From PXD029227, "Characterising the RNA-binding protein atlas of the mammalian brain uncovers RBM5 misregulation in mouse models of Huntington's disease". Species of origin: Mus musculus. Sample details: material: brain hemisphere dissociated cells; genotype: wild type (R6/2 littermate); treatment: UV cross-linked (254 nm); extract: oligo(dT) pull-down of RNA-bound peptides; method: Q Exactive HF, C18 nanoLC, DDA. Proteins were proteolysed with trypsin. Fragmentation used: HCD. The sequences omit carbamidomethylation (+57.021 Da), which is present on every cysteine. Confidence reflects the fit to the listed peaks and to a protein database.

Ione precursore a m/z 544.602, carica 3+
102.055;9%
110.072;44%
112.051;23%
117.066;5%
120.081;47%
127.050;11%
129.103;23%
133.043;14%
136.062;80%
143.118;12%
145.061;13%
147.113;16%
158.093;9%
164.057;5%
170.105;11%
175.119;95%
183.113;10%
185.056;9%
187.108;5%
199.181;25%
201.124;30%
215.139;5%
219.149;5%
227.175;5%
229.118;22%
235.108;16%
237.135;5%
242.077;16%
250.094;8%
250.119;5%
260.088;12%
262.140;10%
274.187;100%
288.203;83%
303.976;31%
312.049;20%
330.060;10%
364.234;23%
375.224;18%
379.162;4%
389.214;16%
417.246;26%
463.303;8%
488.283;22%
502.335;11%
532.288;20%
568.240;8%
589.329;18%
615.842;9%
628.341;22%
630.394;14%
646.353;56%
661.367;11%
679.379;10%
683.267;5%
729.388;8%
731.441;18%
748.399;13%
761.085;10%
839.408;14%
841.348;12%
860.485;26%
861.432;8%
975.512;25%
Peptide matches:
1. LLHVSECM[Oxidation]GTVDVR [0.99]
PTMs: oxidation on M8
Elemental formula: C67H114N20O23S2
Calculated monoisotopic mass: 1630.7807 Da
Explained intensity: 40%
Bond coverage: 11 of 13
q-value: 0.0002
Ion assignments:
102.055;9% E immonium
110.072;44% H immonium
112.051;23% ?
117.066;5% ?
120.081;47% ?
127.050;11% ?
129.103;23% ?
133.043;14% C(cam) immonium
136.062;80% ?
143.118;12% ?
145.061;13% ?
147.113;16% ?
158.093;9% y1-NH3
164.057;5% ?
170.105;11% ?
175.119;95% y1
183.113;10% ?
185.056;9% ?
187.108;5% ?
199.181;25% a2
201.124;30% ?
215.139;5% ?
219.149;5% ?
227.175;5% b2
229.118;22% ?
235.108;16% ?
237.135;5% ?
242.077;16% ?
250.094;8% ?
250.119;5% ?
260.088;12% ?
262.140;10% ?
274.187;100% y2
288.203;83% ?
303.976;31% ?
312.049;20% ?
330.060;10% ?
364.234;23% b3
375.224;18% ?
379.162;4% ?
389.214;16% y3
417.246;26% ?
463.303;8% b4
488.283;22% y4
502.335;11% ?
532.288;20% ?
568.240;8% ?
589.329;18% y5
615.842;9% ?
628.341;22% y6-H2O
630.394;14% ?
646.353;56% y6
661.367;11% b6-H2O
679.379;10% b6
683.267;5% ?
729.388;8% y7-CH4SO
731.441;18% ?
748.399;13% ?
761.085;10% ?
839.408;14% b7
841.348;12% ?
860.485;26% ?
861.432;8% ?
975.512;25% ?